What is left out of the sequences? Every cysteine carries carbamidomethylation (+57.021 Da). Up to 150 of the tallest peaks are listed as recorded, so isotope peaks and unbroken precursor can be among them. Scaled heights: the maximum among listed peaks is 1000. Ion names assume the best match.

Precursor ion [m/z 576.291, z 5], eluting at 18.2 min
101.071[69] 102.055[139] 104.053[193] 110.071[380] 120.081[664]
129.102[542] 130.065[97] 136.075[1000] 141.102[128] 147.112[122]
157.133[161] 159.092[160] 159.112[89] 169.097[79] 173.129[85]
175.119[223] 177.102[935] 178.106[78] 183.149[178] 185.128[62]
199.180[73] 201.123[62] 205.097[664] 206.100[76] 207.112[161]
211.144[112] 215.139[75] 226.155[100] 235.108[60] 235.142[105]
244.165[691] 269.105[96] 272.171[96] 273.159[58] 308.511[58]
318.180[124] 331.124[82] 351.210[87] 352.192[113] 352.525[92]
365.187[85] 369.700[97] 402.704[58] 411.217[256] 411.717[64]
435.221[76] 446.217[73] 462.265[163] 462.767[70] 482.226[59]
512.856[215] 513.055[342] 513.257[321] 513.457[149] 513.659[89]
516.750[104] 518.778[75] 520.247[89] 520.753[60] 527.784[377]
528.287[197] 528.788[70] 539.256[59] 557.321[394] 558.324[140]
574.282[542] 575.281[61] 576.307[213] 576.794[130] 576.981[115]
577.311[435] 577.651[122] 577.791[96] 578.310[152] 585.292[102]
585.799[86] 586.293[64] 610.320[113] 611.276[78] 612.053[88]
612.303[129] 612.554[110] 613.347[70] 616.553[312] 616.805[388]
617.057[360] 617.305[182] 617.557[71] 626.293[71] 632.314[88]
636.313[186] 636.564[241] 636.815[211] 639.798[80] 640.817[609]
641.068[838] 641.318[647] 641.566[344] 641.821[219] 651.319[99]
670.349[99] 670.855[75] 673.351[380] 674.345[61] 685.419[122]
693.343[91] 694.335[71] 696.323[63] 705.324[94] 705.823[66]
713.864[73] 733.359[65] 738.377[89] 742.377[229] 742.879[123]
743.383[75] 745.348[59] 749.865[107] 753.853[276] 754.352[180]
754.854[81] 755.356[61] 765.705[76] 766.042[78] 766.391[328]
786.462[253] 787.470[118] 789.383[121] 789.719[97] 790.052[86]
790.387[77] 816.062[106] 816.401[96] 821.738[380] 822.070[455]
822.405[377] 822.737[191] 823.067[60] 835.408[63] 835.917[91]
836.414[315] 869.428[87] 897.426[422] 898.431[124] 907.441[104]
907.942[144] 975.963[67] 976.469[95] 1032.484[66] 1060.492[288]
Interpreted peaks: [(175.119, "y1 +R"), (557.321, "y4 +PWV"), (685.419, "y5 +K"), (786.462, "y6 +T"), (462.265, "y7++ +H"), (308.511, "y7+++"), (527.784, "y8++ +M"), (352.192, "y8+++"), (585.292, "y9++ +D"), (713.864, "y12++ +SGL"), (742.377, "y13++ +G"), (835.408, "y14++ +W"), (907.441, "y16++ +GS"), (975.963, "y17++ +H"), (765.705, "y20+++ +SEK"), (789.383, "y21+++ +A"), (821.738, "y22+++ +P"), (512.856, "y23^5 +P"), (205.097, "b2 +GF"), (318.180, "b3 +L"), (670.349, "b7"), (518.778, "y8-H2O++"), (177.102, "a2"), (482.226, "int PPASE"), (610.320, "int PPASEK"), (102.055, "immonium E"), (104.053, "immonium M"), (110.071, "immonium H"), (120.081, "immonium F"), (159.092, "immonium W"), (178.106, "a2 isotope"), (206.100, "b2 isotope"), (352.525, "y8+++ isotope"), (462.767, "y7++ isotope"), (513.055, "y23^5 isotope"), (513.257, "y23^5 2nd isotope"), (513.457, "y23^5 3rd isotope"), (528.287, "y8++ isotope"), (528.788, "y8++ 2nd isotope"), (558.324, "y4 isotope"), (585.799, "y9++ isotope"), (742.879, "y13++ isotope"), (743.383, "y13++ 2nd isotope"), (766.042, "y20+++ isotope"), (787.470, "y6 isotope"), (789.719, "y21+++ isotope"), (790.052, "y21+++ 2nd isotope"), (790.387, "y21+++ 3rd isotope"), (822.070, "y22+++ isotope"), (822.405, "y22+++ 2nd isotope"), (822.737, "y22+++ 3rd isotope"), (907.942, "y16++ isotope"), (976.469, "y17++ isotope")]
Possible identities:
1. GFLPPASEKHGSWGSGLDMHTKPWVR (very high, 99%)
Modified residues: none | Calculated mass: 2876.4181 Da | Share of listed intensity explained: 38% | Order not shown by the fragments: G1-F2, E8-K9, G11-S12, S15-L17, P23-V25

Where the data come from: Derived from Homo sapiens. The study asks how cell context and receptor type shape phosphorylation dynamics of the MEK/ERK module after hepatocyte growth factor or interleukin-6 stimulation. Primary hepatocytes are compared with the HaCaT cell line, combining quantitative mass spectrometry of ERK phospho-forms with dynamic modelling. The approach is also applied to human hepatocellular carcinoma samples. Proteolysis: trypsin. Precursor fragmentation: HCD.